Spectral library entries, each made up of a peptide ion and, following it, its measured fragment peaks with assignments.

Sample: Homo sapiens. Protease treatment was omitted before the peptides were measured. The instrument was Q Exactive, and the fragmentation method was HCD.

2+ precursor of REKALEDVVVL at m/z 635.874
91.055 88
102.055 98 Imm-E
120.081 382
129.102 293
132.102 150 y1
136.076 88
147.102 263
171.149 124 internal-VV-28
199.144 184 internal-VV
201.087 211
231.170 385 y2
243.134 89 internal-LE
277.118 80
348.155 234
412.716 85 b7-18^2+
421.722 163 b7^2+
457.260 226
461.240 92
462.250 115 b8-18^2+
471.256 999 b8^2+
498.283 102
506.793 677
520.791 822 b9^2+
530.248 81
550.273 93
556.219 79
556.326 127
570.322 131 b10^2+
587.773 98
595.796 82
596.289 106
603.330 152
627.792 97
696.343 266
727.409 127 b6
809.427 172
842.436 180 b7
941.507 356 b8
1012.585 98 a9
1040.575 588 b9
Est. probability: 99%

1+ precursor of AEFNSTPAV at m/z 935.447
70.066 180 Imm-P
72.081 138 Imm-V
73.066 154
84.081 140
86.097 226
122.081 120
129.103 262
147.102 569
149.081 128
169.097 201
201.088 221 b2
226.155 263
262.119 308
286.176 999 y3
348.156 124 b3
354.129 104
387.224 418 y4
432.187 109
438.234 120
449.165 171
456.245 143 y5-18
462.198 273 b4
503.218 158
518.230 115
520.244 450
527.357 343
531.223 120 b5-18
536.239 104
549.233 136 b5
587.247 128
597.231 133
605.258 138
614.255 361
615.242 256
632.267 393 b6-18
633.255 211 b6-17
650.274 226 b6
725.384 192
796.417 106
927.515 528
Est. probability: 99%

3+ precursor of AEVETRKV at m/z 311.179
70.066 230
72.082 999 Imm-V
74.061 53 Imm-T
84.045 153 Imm-E-18
84.081 235 Imm-K-17
86.061 61
86.097 500
102.055 296 Imm-E
104.071 195
110.072 216
118.086 108 y1
120.081 47
122.081 177
129.102 251
132.102 92
134.081 74
155.082 124
159.076 47
173.092 328 a2
183.113 92
201.087 126 b2
201.123 182 internal-EV-28
211.107 40 internal-EV-18
229.119 81 internal-EV
240.135 62
281.116 47
307.684 70 y5-18^2+
316.690 92 y5^2+
322.188 40
343.171 80
364.196 125
366.224 269 y6^2+
372.203 45
393.720 79
407.719 81
421.741 234 y7-18^2+
430.747 65 y7^2+
484.324 123
503.331 208 y4
632.372 264 y5
Est. probability: 99%

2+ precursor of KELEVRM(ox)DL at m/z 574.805
84.045 83 Imm-E-18
84.081 588 Imm-K-17
86.097 344 Imm-L/I
101.071 75
102.055 118 Imm-E
104.071 194
110.072 93
122.081 77
129.102 999
132.102 151 y1
166.053 374
213.087 70
240.134 233 b2-18
241.118 64 b2-17
258.145 71 b2
260.197 153
276.102 93
277.085 155
338.146 145
370.281 62
388.292 67
485.215 180
509.253 88 b8^2+
518.258 100
534.292 89
542.805 455 p-64^2+
565.798 69 p-18^2+
566.291 207 p-17^2+
598.298 142
629.470 67
649.210 105
649.330 80 y5
727.337 137
778.374 102 y6
827.464 141 y7-64
855.396 99
891.459 272 y7
945.427 73
956.506 172 y8-64
1020.503 205 y8
Est. probability: 99%